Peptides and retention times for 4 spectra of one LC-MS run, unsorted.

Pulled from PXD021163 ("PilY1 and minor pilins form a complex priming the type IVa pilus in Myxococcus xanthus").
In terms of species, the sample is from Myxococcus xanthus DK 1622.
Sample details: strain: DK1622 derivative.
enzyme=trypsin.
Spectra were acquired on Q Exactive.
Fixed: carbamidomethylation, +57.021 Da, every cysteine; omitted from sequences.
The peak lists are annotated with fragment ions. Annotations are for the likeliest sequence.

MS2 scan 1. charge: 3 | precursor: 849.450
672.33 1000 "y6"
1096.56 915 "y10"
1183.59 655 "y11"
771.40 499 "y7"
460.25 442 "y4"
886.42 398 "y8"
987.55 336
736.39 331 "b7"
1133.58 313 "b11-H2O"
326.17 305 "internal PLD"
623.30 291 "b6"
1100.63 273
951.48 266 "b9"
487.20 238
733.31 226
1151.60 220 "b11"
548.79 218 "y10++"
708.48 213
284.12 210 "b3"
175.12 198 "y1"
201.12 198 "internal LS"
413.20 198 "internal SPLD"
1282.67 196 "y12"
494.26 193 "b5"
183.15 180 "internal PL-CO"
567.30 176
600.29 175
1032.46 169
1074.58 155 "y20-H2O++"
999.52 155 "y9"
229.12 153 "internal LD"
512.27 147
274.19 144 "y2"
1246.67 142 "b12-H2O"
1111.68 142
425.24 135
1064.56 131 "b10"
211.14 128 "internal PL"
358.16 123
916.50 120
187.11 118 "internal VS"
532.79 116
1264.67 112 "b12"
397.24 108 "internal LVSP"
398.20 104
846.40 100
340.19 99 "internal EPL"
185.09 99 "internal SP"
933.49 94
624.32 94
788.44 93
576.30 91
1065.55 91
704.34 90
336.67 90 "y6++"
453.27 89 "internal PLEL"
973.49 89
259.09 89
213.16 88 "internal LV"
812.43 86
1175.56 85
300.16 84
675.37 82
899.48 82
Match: PGEPLELSQLSLVSPLDVPDGEVR
Match probability: 0.99
Recorded at 104.5 min

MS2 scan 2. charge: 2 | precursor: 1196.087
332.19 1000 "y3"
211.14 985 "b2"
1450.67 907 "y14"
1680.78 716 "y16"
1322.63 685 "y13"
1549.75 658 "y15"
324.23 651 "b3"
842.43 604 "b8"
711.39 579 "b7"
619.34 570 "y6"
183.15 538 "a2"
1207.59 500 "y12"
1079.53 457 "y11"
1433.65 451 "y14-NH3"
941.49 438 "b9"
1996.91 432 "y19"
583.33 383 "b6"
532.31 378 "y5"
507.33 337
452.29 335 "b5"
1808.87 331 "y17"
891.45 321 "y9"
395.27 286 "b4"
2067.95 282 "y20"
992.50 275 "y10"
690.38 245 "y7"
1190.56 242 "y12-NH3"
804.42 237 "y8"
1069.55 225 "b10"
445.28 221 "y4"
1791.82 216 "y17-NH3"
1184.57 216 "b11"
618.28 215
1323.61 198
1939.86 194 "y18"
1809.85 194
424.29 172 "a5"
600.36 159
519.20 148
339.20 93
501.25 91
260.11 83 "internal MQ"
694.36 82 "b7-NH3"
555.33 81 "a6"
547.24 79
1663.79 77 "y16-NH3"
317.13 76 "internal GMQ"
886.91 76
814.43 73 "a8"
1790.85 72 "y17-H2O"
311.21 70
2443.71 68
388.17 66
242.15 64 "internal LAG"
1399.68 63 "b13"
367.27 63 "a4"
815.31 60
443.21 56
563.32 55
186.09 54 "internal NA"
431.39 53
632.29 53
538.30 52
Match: PLLAGMQMVQDQSTSNASSIGQK
Match probability: 0.99
Recorded at 65.5 min

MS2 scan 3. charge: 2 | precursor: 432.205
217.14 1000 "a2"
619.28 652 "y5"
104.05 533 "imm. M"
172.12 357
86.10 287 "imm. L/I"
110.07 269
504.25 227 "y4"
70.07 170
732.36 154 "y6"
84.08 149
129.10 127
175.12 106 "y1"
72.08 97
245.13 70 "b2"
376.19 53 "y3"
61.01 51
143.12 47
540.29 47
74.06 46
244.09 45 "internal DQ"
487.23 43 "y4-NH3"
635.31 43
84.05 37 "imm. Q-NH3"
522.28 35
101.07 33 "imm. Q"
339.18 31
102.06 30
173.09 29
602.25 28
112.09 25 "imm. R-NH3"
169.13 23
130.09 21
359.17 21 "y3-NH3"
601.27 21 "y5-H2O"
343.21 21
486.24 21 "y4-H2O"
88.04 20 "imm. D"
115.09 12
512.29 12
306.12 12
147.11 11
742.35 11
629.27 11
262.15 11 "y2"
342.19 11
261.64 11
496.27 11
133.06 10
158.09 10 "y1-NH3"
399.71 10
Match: MIDQNSR
Match probability: 0.99
Recorded at 7.8 min

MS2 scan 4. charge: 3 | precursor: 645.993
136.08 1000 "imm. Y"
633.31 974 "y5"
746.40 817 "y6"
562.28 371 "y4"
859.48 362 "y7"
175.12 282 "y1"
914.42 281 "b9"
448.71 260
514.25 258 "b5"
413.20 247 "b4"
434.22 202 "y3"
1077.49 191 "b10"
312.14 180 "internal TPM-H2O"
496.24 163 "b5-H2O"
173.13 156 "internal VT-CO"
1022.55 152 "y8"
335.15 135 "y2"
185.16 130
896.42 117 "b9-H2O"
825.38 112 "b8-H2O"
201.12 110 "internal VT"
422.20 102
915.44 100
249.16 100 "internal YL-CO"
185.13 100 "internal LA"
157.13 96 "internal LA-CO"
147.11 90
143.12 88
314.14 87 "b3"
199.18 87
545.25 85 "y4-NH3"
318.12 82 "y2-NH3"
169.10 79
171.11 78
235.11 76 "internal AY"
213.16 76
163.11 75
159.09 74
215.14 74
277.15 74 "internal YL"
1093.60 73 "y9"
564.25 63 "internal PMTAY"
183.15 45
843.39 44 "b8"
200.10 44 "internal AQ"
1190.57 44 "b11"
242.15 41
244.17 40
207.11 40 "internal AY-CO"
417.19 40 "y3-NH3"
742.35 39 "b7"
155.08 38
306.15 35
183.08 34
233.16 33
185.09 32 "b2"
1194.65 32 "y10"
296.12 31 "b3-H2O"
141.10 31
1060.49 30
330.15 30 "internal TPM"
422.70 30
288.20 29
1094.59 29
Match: PSEVTPMTAYLLAQVCR
Match probability: 0.99
Recorded at 94.8 min